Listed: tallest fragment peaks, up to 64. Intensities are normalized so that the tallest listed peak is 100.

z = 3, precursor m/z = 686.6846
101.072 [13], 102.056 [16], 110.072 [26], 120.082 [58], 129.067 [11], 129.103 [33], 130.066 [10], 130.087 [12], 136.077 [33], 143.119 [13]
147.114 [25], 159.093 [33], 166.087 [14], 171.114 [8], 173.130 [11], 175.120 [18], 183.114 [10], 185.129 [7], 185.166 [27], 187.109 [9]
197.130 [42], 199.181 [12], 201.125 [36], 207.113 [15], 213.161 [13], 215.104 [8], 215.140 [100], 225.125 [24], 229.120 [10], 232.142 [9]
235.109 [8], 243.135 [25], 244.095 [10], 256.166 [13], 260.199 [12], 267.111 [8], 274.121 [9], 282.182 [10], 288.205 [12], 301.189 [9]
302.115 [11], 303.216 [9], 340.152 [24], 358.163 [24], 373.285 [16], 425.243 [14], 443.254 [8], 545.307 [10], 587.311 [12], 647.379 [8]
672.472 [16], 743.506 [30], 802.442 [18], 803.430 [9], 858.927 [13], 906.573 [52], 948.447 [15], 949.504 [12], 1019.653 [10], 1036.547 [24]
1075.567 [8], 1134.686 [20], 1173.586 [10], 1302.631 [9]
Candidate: ELVDWIEHSFGSIQELR
Posterior probability: 0.99
Chemical formula: C93H140N24O29
Precursor error: +4.9 ppm
Cleavages seen: 10 of 16
Protein: Mitochondrial 37S ribosomal protein MRP1 (CAALFM_C301850WA, A0A1D8PJB1)
Peak labels:
y1+ +R	175.120
y2+ +L	288.205
y4+ +QE	545.307
y7+ +GSI	802.442
y8+ +F	949.504
y9+ +S	1036.547
y10+ +H	1173.586
y10++	587.311
y11+ +E	1302.631
y14++ +DWI	858.927
b2+ +EL	243.135
b2-H2O+	225.125
a1+	102.056
a2+	215.140
imm. Q	101.072
imm. H	110.072
imm. F	120.082
imm. W	159.093

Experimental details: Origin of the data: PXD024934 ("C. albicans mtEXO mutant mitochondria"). Sample from Candida albicans. Sample details: material: isolated mitochondria; extract: FASP trypsin digest. The digesting enzyme was trypsin. Fragment spectra were generated by HCD and measured on LTQ Orbitrap Elite.